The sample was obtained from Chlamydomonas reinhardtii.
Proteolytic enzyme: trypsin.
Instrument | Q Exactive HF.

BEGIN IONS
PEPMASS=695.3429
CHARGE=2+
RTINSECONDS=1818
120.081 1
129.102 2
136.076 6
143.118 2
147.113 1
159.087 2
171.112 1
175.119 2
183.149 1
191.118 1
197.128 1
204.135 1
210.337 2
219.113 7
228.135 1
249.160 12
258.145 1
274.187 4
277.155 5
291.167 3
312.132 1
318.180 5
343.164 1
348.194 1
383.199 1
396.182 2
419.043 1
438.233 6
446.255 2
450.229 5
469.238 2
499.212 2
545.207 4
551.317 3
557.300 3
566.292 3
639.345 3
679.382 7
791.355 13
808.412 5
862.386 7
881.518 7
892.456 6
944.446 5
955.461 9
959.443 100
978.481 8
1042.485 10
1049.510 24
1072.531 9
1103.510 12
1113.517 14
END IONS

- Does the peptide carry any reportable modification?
  Yes (oxidation on M5).

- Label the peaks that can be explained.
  [(147.113, "y1 +K"), (204.135, "y2 +G"), (291.167, "y3 +S"), (438.233, "y4 +F"), (551.317, "y5 +I"), (679.382, "y7 +GA"), (808.412, "y8 +E"), (955.461, "y9 +M[Oxidation]"), (1042.485, "y10 +S"), (1113.517, "y11 +A"), (277.155, "b2 +YL"), (348.194, "b3 +A"), (129.102, "y1-H2O"), (249.160, "a2"), (120.081, "imm. F"), (136.076, "imm. Y")]

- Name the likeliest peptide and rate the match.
  #1 YLASM[Oxidation]EGAIFSGK 0.99

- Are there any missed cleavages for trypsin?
  There are none.

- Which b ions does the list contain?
  b2 and b3.

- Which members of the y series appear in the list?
  y1, y2, y3, y4, y5, y7, y8, y9, y10 and y11.